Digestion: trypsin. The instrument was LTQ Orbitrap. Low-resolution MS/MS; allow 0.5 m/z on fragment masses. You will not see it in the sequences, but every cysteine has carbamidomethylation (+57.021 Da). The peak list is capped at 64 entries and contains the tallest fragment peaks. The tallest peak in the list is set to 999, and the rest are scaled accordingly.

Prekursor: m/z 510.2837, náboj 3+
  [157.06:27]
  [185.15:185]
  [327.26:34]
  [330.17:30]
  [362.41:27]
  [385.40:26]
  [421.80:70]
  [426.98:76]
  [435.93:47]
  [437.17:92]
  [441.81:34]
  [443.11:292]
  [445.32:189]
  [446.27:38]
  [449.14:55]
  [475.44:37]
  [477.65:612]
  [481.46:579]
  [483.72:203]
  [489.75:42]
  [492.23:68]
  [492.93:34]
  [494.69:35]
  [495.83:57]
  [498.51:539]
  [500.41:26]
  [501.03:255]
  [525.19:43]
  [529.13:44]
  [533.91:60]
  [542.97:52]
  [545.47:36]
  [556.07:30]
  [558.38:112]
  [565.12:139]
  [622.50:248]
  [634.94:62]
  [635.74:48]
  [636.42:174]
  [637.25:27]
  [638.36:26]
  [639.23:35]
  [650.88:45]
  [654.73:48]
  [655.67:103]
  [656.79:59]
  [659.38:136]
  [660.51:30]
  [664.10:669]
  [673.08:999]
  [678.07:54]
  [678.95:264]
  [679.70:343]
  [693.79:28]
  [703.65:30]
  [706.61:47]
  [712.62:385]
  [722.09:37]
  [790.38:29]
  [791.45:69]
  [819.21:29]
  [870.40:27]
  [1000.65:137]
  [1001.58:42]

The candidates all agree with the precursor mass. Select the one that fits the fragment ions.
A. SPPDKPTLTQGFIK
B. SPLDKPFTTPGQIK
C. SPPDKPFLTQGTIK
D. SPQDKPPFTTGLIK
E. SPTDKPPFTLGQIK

Answer: E

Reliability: very high, 99%
Fragment ions:
445.32: y4
558.38: y5
659.38: y6
1000.65: y9
501.03: y9 2+
565.12: y10 2+
622.50: y11 2+
673.08: y12 2+
481.46: y13 3+
185.15: b2
362.41: b7 2+
870.40: b8
435.93: b8 2+
542.97: b10 2+
664.10: y12-H2O 2+
712.62: y13-H2O 2+
157.06: a2
446.27: y4 isotope
660.51: y6 isotope
1001.58: y9 isotope